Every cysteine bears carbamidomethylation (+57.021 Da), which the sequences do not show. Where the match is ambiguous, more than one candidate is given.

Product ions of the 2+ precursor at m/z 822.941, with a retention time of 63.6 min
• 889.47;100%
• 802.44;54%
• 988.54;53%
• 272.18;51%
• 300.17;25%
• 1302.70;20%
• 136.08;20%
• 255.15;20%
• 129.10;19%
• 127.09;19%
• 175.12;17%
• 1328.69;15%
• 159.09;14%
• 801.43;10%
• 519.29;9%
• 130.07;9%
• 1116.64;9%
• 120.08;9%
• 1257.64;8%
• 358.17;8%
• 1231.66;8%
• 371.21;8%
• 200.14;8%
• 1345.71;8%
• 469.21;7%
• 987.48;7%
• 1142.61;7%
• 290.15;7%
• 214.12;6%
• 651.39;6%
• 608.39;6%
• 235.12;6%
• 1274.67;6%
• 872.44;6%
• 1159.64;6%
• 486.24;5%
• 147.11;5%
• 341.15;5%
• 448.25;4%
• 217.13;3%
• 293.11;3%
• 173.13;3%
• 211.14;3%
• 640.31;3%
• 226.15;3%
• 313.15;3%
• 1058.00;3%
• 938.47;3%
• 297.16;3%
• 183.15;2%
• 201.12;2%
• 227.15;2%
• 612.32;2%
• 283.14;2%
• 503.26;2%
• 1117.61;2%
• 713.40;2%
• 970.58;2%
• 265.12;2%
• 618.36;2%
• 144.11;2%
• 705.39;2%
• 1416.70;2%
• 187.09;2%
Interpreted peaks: y1 +R = 175.12 | y4 +SSV = 448.25 | y5 +A = 519.29 | y6 +V = 618.36 | y7 +S = 705.39 | y8 +P = 802.44 | y9 +S = 889.47 | y10 +V = 988.54 | y11 +K(+43.01) = 1159.64 | y12 +D = 1274.67 | y13 +A = 1345.71 | b2 +WL = 300.17 | b3 +A = 371.21 | b4 +D = 486.24 | y9-NH3 = 872.44 | y11-NH3 = 1142.61 | y12-NH3 = 1257.64 | y13-NH3 = 1328.69 | b5-NH3 = 640.31 | a2 = 272.18 | int. ADK(+43.01) = 358.17 | imm(W) = 159.09
Proposed peptides: {"WLADK(+43.01)VSPSVASSVR": 0.90}
Formula: C72H117N21O23; Calculated monoisotopic mass: 1643.8631 Da; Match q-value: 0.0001; Order taken from the database: W1-L2, S12-V14

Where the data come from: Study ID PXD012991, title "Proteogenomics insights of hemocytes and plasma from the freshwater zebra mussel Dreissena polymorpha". The biological material was derived from Dreissena polymorpha. For digestion, trypsin was used. Measurements were performed with Q Exactive as the instrument.